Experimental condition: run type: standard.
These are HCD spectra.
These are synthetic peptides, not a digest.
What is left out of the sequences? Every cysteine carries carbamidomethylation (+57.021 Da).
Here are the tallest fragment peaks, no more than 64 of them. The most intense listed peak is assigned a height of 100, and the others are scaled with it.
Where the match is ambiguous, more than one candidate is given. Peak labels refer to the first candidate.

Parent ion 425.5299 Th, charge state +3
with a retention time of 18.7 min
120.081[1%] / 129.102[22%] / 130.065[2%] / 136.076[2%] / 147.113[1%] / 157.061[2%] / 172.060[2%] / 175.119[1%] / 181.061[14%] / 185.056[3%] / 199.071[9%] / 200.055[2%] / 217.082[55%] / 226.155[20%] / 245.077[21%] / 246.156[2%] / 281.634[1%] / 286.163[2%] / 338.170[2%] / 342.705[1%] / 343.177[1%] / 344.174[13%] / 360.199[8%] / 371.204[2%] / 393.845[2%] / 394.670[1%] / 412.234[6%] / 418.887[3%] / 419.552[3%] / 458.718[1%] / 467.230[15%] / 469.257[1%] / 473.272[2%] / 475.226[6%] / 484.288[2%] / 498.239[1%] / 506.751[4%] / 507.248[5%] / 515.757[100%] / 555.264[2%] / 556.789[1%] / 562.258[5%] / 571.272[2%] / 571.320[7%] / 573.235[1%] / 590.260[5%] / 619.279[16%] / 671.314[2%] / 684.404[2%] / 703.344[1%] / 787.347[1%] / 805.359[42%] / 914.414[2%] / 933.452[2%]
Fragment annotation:
  175.12 y_1+ +R
  246.16 y_2+ +A
  360.20 y_3+ +N
  475.23 y_4+ +D
  562.26 y_5+ +S
  281.63 y_5++
  619.28 y_6+ +G
  805.36 y_7+ +W
  933.45 y_8+ +K
  467.23 y_8++
  515.76 y_9++ +P
  344.17 y_9+++
  245.08 b_2+ +DE
  787.35 y_7-H2O+
  394.67 y_7-NH3++
  458.72 y_8-NH3++
  506.75 y_9-H2O++
  507.25 y_9-NH3++
  571.27 y_10-H2O++
  217.08 a_2+
  226.16 int. PK
  412.23 int. PKW
  469.26 int. PKWG
  671.31 int. PKWGSD
Suggested sequence: DEPKWGSDNAR (99%)
Chemical formula: C53H79N17O20 | Mass error: -0.7 ppm | Backbone bonds with an ion: 9 of 10 | Residues the ladder does not order: D1-E2